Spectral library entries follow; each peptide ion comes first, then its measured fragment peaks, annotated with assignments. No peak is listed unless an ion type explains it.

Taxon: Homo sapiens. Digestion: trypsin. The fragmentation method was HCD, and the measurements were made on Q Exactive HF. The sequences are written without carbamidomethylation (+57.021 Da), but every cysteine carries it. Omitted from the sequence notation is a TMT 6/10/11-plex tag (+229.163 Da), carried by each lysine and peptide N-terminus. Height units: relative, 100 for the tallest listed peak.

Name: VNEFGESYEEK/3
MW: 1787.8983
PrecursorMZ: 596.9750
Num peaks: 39
120.081 68 Imm-F
136.076 100 Imm-Y
159.076 4 int. GE-CO
187.071 11 int. GE
199.071 5 int. ES-H2O
205.097 4 int. FG
217.082 3 int. ES
223.108 33 int. SY-CO
230.170 57 whole tag
241.081 6 int. EE-H2O
244.093 2 int. NE
251.102 5 int. SY
256.093 10 int. GES-H2O
259.093 2 int. EE
265.118 6 int. YE-CO
274.103 2 int. GES
293.113 4 int. YE
301.243 14 a1
329.238 22 b1
334.139 3 int. EFG
376.275 59 y1
415.286 3 a2
443.281 21 b2
487.307 12 y2-H2O
505.318 56 y2
544.329 27 a3
572.324 76 b3
616.351 16 y3-H2O
634.361 43 y3
691.397 15 a4
719.392 29 b4
776.413 34 b5
797.424 11 y4
877.461 13 a6
884.456 4 y5
905.456 24 b6
964.490 6 a7
974.478 19 b7-H2O
992.489 10 b7
Probability: 99%

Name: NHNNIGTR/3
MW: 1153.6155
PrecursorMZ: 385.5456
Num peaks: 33
110.072 92 Imm-H
112.087 17 Imm-R-NH3
157.108 3 y1-H2O
158.092 34 y1-NH3
159.076 8 int. GT
175.119 58 y1
229.093 7 int. NN
230.170 39 whole tag
232.626 11 b2-NH3++
241.139 24 b2++
252.109 3 int. HN
259.140 6 y2-NH3
276.166 8 y2
289.648 16 b3-NH3++
298.161 34 b3++
315.177 5 y3-H2O
316.161 10 y3-NH3
316.218 28 a1
333.188 58 y3
344.213 100 b1
346.669 9 b4-NH3++
355.182 9 b4++
446.272 19 y4
453.277 27 a2
464.245 10 b2-NH3
481.272 33 b2
543.288 7 y5-NH3
560.315 10 y5
595.315 5 b3
657.331 6 y6-NH3
674.357 7 y6
692.331 6 b4-NH3
794.388 3 y7-NH3
Probability: 99%

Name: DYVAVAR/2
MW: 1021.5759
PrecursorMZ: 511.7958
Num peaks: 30
112.087 12 Imm-R-NH3
136.076 20 Imm-Y
143.118 5 int. VA-CO
157.108 4 y1-H2O
158.092 37 y1-NH3
171.113 9 int. VA
175.119 100 y1
229.129 25 y2-NH3
230.170 44 whole tag
235.144 9 int. YV-CO
246.156 32 y2
263.139 10 int. YV
317.202 8 a1
328.197 6 y3-NH3
334.176 11 int. YVA
345.196 47 b1
345.223 5 y3
399.234 4 y4-NH3
416.261 9 y4
433.243 2 int. YVAV
480.265 15 a2
508.260 47 b2
515.329 8 y5
579.334 12 a3
607.328 57 b3
650.370 8 a4
678.364 73 b4
678.393 44 y6
749.439 2 a5
777.434 10 b5
Probability: 99%

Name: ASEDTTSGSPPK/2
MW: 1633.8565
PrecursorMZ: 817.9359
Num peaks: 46
157.097 2 int. SP-CO
185.092 2 int. SP
217.082 2 int. SE
230.170 100 whole tag
273.212 19 a1
301.207 25 b1
332.109 2 int. SED
359.249 2 y1-NH3
360.244 6 a2
376.276 65 y1
388.239 14 b2
473.328 40 y2
489.287 9 a3
499.271 2 b3-H2O
517.282 15 b3
552.370 6 y3-H2O
570.381 90 y3
614.300 2 b4-H2O
632.309 64 b4
639.400 1 y4-H2O
657.413 11 y4
705.361 5 a5
714.434 8 y5
715.344 4 b5-H2O
733.356 14 b5
801.467 10 y6
806.410 6 a6
808.929 7 precursor-H2O++
834.404 12 b6
884.506 1 y7-H2O
893.442 4 a7
902.514 6 y7
903.425 7 b7-H2O
921.436 10 b7
950.462 2 a8
960.447 7 b8-H2O
978.457 18 b8
985.554 2 y8-H2O
1003.561 12 y8
1037.494 22 a9
1047.478 14 b9-H2O
1065.489 29 b9
1118.585 2 y9
1162.541 2 b10
1247.629 2 y10
1334.664 2 y11
Probability: 99%

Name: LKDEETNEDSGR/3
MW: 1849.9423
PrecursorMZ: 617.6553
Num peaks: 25
112.087 6 Imm-R-NH3
158.092 14 y1-NH3
175.119 22 y1
215.114 4 y2-NH3
230.170 100 whole tag
232.140 3 y2
302.146 2 y3-NH3
315.259 4 a1
319.172 40 y3
343.254 4 b1
408.273 20 b3++
434.199 4 y4
472.794 6 b4++
537.315 6 b5++
587.839 4 b6++
644.861 5 b7++
677.287 2 y6
709.382 2 b8++
758.386 2 b9-NH3++
766.895 5 b9++
778.332 3 y7
815.541 2 b3
907.376 2 y8
1036.418 8 y9
1151.447 3 y10
Probability: 99%